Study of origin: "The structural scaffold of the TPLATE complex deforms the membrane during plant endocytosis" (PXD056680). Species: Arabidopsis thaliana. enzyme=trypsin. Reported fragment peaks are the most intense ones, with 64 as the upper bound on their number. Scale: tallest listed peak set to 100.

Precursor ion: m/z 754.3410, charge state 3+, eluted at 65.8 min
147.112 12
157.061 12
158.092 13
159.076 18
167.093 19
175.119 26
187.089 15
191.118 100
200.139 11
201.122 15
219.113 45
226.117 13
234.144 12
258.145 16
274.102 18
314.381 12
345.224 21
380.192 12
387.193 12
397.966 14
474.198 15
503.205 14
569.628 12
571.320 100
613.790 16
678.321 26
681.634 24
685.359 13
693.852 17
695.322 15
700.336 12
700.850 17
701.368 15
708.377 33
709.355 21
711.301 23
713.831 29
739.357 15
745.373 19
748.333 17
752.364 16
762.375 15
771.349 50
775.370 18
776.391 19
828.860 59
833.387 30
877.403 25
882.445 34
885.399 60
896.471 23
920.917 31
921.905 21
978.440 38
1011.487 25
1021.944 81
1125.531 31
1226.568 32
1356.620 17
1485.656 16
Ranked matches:
1. AFSDALDDAETNESSHPEGIR | 90%
Modified residues: none
Chemical formula: C93H141N27O39
Matched intensity: 61%
Observed mass: 2260.001 Da
Residues the ladder does not order: A1-F2, P17-E18, G19-I20
Identified fragments:
147.112 12 ?
157.061 12 ?
158.092 13 y1-NH3
159.076 18 ?
167.093 19 ?
175.119 26 y1
187.089 15 ?
191.118 100 a2
200.139 11 ?
201.122 15 ?
219.113 45 b2
226.117 13 ?
234.144 12 ?
258.145 16 ?
274.102 18 internal SDA
314.381 12 ?
345.224 21 y3
380.192 12 ?
387.193 12 ?
397.966 14 ?
474.198 15 b5-H2O
503.205 14 ?
569.628 12 ?
571.320 100 y5
613.790 16 y11++
678.321 26 y12++
681.634 24 y19+++
685.359 13 ?
693.852 17 ?
695.322 15 ?
700.336 12 ?
700.850 17 ?
701.368 15 ?
708.377 33 y6
709.355 21 ?
711.301 23 ?
713.831 29 y13++
739.357 15 ?
745.373 19 ?
748.333 17 precursor-H2O+++
752.364 16 ?
762.375 15 ?
771.349 50 y14++
775.370 18 ?
776.391 19 ?
828.860 59 y15++
833.387 30 ?
877.403 25 ?
882.445 34 y8
885.399 60 y16++
896.471 23 ?
920.917 31 y17++
921.905 21 ?
978.440 38 y18++
1011.487 25 y9
1021.944 81 y19++
1125.531 31 y10
1226.568 32 y11
1356.620 17 ?
1485.656 16 ?